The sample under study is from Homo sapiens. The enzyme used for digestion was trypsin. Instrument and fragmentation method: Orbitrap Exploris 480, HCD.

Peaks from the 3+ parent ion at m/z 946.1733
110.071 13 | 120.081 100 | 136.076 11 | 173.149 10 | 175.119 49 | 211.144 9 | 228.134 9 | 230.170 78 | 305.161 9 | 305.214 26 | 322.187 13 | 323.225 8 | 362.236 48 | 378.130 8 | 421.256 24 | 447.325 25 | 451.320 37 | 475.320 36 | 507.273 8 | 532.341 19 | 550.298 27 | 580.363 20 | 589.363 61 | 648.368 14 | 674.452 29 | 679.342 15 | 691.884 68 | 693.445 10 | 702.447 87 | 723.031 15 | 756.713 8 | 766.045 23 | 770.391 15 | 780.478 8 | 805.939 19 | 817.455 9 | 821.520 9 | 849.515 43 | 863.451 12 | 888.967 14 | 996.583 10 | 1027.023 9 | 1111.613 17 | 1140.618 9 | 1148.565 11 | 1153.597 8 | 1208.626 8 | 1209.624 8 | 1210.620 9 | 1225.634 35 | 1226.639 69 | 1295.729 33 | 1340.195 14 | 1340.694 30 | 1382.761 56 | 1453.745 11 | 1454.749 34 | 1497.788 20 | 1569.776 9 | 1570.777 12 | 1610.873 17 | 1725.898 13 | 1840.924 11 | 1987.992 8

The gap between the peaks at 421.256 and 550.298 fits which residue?
The difference is 129.042, which corresponds to glutamate (E), residue mass 129.043.

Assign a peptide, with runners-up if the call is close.
[TMTpro]-GIGGIFFDDLDSPSK[TMTpro]EEVFR (very high, 99%)

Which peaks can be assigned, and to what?
175.119 = y1; 322.187 = y2; 421.256 = y3; 550.298 = y4; 679.342 = y5; 1295.729 = y8; 648.368 = y8 2+; 1382.761 = y9; 691.884 = y9 2+; 1497.788 = y10; 1610.873 = y11; 805.939 = y11 2+; 863.451 = y12 2+; 1840.924 = y13; 1987.992 = y14; 362.236 = b1; 475.320 = b2; 532.341 = b3; 589.363 = b4; 702.447 = b5; 849.515 = b6; 996.583 = b7; 1111.613 = b8; 1226.639 = b9; 1454.749 = b11; 1208.626 = b17 2+; 305.161 = y2-NH3; 447.325 = a2; 674.452 = a5; 821.520 = a6; 228.134 = internal IGG; 378.130 = internal FDD; 120.081 = immonium F; 305.214 = whole tag

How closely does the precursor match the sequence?
A theoretical m/z of 946.1719 puts the error at +1.4 ppm.

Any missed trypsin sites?
1 left uncut: after K15.

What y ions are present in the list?
y1, y2, y3, y4, y5, y8, y9, y10, y11, y12, y13 and y14.

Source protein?
Oxygen-dependent coproporphyrinogen-III oxidase, mitochondrial (CPOX, P36551), residues 333 to 352.